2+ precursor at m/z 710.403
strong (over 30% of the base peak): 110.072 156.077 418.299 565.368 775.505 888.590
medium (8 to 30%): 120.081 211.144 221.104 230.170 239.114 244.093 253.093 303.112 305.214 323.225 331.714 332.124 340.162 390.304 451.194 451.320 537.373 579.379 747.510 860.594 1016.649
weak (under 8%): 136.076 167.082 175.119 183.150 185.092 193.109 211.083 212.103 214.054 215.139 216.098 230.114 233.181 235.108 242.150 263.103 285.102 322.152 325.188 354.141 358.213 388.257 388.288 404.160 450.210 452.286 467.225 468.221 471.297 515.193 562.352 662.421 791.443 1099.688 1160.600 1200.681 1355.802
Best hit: (+304.21)-LFPLIQTM(+15.99)H, confident
PTMs: a TMTpro tag on the N-terminus and oxidation on M8
Molecular formula: C60[13C]7H107N13[15N]2O16S
Explained intensity: 74%
Backbone bonds with an ion: 8 of 8
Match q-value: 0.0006
From protein: Polyadenylate-binding protein 4 (PABPC4, Q13310)
Residues: 575-583
Protein's organism: Homo sapiens
Measured neutral mass: 1418.791 Da
Cleavage: one end was not made by the enzyme
Stretches of unproven order: none
Explained peaks: 156.077 y1, 565.368 b2, 775.505 b4, 110.072 H immonium, 418.299 b1, 888.590 b5, 239.114 y2-CH4SO, 120.081 F immonium, 747.510 a4, 305.214 tag ion, 390.304 a1, 340.162 y3-CH4SO, 303.112 y2, 860.594 a5, 1016.649 b6, 211.144 internal PL, 537.373 a2, 404.160 y3, 285.102 y2-H2O, 212.103 internal QT-H2O, 791.443 y7-CH4SO, 662.421 b3, 242.150 internal IQ, 183.150 internal PL-CO, 452.286 internal PLIQ, 358.213 internal FPL, 230.114 internal QT, 515.193 y4-NH3, 1099.688 b7-H2O, 471.297 internal FPLI, 468.221 y4-CH4SO

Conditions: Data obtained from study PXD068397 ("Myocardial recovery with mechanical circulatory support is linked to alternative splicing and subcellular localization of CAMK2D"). Species of origin: Homo sapiens. The protein sample was treated with trypsin for digestion. Acquisition was done on Q Exactive HF-X. Processing: isotope clusters collapsed and converted to charge 1; other peaks left as measured.